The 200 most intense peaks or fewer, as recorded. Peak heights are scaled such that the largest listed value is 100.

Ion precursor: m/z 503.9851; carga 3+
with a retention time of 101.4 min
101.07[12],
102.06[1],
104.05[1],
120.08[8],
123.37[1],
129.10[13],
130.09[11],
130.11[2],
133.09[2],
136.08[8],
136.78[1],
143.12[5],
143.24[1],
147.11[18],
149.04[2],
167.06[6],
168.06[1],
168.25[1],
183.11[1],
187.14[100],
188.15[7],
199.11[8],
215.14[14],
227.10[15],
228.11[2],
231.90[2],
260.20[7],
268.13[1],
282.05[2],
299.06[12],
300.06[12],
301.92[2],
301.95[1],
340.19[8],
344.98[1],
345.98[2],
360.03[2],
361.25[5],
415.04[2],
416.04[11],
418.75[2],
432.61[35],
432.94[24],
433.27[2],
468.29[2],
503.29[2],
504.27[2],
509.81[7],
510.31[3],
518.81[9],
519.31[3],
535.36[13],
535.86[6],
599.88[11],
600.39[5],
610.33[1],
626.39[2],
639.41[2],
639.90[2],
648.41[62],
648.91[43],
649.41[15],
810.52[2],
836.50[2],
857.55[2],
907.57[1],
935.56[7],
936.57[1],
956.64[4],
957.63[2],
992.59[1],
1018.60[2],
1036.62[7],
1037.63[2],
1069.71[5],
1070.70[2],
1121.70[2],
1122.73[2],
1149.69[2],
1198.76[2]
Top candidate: TLPELVQRLVTIK
Est. probability: 99%
Modified residues: none | Monoisotopic mass: 1508.9290 Da | Bonds covered: 8 of 12 | Organism: Mus musculus | Termini: one end was not made by the enzyme | Order taken from the database: T1-L2, Q7-V10
Fragment ions: 147.11 is y1 | 260.20 is y2 | 361.25 is y3 | 857.55 is y7 | 956.64 is y8 | 1069.71 is y9 | 535.36 is y9++ | 1198.76 is y10 | 599.88 is y10++ | 648.41 is y11++ | 432.61 is y11+++ | 215.14 is b2 | 1149.69 is b10 | 129.10 is y1-H2O | 130.09 is y1-NH3 | 639.41 is y11-H2O++ | 639.90 is y11-NH3++ | 187.14 is a2 | 1121.70 is a10 | 199.11 is int(PE-CO) | 227.10 is int(PE) | 340.19 is int(LPE) | 101.07 is Imm-Q | 102.06 is Imm-E | 130.11 is y1-H2O 13C | 188.15 is a2 13C | 228.11 is int(PE) 13C | 432.94 is y11+++ 13C | 433.27 is y11+++ 13C2 | 535.86 is y9++ 13C | 648.91 is y11++ 13C | 649.41 is y11++ 13C2 | 957.63 is y8 13C | 1070.70 is y9 13C

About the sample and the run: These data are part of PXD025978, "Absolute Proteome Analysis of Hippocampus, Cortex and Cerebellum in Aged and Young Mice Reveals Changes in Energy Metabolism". The sample was prepared from Mus musculus. Recorded for this sample: strain: C57BL/10J; extract: SDS lysate, MED FASP LysC and trypsin digest. Enzymatic digestion was performed using trypsin. These are HCD spectra acquired on Q Exactive HF.